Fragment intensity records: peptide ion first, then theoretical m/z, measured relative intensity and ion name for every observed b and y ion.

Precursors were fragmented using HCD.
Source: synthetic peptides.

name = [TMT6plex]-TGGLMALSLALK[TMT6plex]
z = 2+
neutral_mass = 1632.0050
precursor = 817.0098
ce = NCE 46
# peak_mz, Rel. Int. %, ion
331.218, 28, b1
376.276, 69, y1
388.239, 22, b2
445.261, 77, b3
489.360, 35, y2
558.345, 100, b4
560.397, 28, y3
673.481, 11, y4
689.385, 99, b5
760.422, 76, b6
873.507, 31, b7
944.634, 4, y7
960.539, 30, b8
1073.623, 6, b9
1075.675, 1, y8
1144.660, 6, b10
$$$$

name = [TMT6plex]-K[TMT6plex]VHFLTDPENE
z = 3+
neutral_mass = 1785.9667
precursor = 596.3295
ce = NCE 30
# peak_mz, Rel. Int. %, ion
148.060, 7, y1
262.103, 12, y2
412.281, 5, b3++
485.816, 10, b4++
488.199, 3, y4
542.358, 12, b5++
592.881, 10, b6++
650.395, 100, b7++
698.921, 3, b8++
763.443, 32, b9++
820.464, 5, b10++
$$$$

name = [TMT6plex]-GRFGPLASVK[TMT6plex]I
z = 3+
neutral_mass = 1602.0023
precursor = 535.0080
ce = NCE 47
# peak_mz, Rel. Int. %, ion
132.102, 5, y1
222.150, 51, b2++
287.192, 10, b1
295.684, 5, b3++
324.195, 15, b4++
372.721, 33, b5++
429.263, 28, b6++
443.293, 18, b2
464.782, 26, b7++
489.360, 100, y2
508.298, 51, b8++
557.832, 10, b9++
588.428, 28, y3
590.361, 3, b3
647.383, 5, b4
675.460, 46, y4
744.435, 8, b5
746.497, 36, y5
857.519, 8, b6
859.581, 8, y6
928.557, 8, b7
956.634, 3, y7
1013.656, 3, y8
1015.589, 13, b8
1114.657, 10, b9
$$$$

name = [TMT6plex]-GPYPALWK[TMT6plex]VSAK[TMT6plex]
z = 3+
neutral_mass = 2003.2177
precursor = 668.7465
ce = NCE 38
# peak_mz, Rel. Int. %, ion
287.192, 55, b1
376.276, 47, y1
384.244, 5, b2
447.313, 29, y2
495.839, 28, y5++
534.345, 83, y3
547.308, 60, b3
588.879, 47, y6++
633.413, 83, y4
644.361, 3, b4
645.421, 26, y7++
686.413, 88, b8++
715.398, 43, b5
729.466, 100, y9++
735.947, 40, b9++
779.463, 15, b10++
810.997, 7, y10++
814.982, 12, b11++
828.482, 32, b6
859.524, 33, y11++
990.671, 15, y5
1014.561, 9, b7
1176.750, 10, y6
1457.924, 9, y9
$$$$

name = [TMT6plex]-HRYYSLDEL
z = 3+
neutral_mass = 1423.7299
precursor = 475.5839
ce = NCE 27
# peak_mz, Rel. Int. %, ion
132.102, 22, y1
425.232, 2, b4++
468.748, 10, b5++
525.290, 12, b6++
582.804, 100, b7++
647.325, 96, b8++
$$$$

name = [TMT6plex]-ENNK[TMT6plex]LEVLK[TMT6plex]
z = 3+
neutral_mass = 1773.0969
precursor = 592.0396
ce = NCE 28
# peak_mz, Rel. Int. %, ion
359.213, 14, b1
376.276, 32, y1
472.782, 34, b4++
489.360, 33, y2
529.324, 45, b5++
588.428, 38, y3
593.845, 100, b6++
643.379, 62, b7++
651.431, 17, y7++
699.922, 37, b8++
708.453, 35, y8++
717.471, 23, y4
830.555, 10, y5
$$$$